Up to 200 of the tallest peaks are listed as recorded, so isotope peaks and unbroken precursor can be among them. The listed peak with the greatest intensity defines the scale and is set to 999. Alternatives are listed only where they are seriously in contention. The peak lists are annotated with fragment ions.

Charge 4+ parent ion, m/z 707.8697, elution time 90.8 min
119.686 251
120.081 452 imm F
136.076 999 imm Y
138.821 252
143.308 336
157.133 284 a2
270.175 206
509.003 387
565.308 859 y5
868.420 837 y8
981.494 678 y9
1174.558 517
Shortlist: {"ALINTALVAAYEADNFAVLSTDFVGSR": 0.60}
Neutral mass: 2827.450 Da

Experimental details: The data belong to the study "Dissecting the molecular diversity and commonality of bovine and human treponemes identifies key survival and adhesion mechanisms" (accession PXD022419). Experimental condition: material: cell pellet. Protein digestion was performed with trypsin. The data come from Q Exactive.